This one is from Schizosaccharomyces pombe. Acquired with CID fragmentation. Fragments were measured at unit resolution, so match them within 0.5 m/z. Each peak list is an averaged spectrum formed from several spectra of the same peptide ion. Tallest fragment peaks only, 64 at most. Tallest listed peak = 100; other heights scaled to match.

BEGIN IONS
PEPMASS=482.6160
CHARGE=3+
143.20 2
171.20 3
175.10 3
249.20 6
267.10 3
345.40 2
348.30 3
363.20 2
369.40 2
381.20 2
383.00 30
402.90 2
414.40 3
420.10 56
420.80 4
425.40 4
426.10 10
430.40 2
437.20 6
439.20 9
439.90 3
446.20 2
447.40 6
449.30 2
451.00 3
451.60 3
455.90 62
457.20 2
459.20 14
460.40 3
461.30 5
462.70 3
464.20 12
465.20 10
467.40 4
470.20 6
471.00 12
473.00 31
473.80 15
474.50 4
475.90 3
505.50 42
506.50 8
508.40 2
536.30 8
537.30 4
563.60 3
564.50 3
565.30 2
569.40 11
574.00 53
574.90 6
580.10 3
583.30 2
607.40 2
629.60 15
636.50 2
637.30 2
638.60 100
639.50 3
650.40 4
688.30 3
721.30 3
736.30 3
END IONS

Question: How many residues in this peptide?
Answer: Residue count: 13.

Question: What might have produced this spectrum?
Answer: AVEHVANRPAILR (confidence 99%)

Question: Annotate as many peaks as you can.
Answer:
y1 175.10
y5 569.40
y7++ 420.10
y8++ 455.90
y9++ 505.50
y10++ 574.00
y10+++ 383.00
y11++ 638.60
y11+++ 426.10
y12+++ 459.20
b2 171.20
b4 437.20
b5 536.30
b6 607.40
b7 721.30
b8++ 439.20
y11-H2O++ 629.60
b5 13C 537.30

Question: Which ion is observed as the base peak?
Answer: mz=638.60; ion=y11++; description=the last 11 residues (EHVANRPAILR), charge 2+

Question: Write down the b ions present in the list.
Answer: b2, b4, b5, b6, b7 and b8.

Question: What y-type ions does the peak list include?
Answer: y1, y5, y7, y8, y9, y10, y11 and y12.

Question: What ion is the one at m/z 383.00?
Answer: Identity of m/z 383.00: y10+++ - the last 10 residues (HVANRPAILR), charge 3+.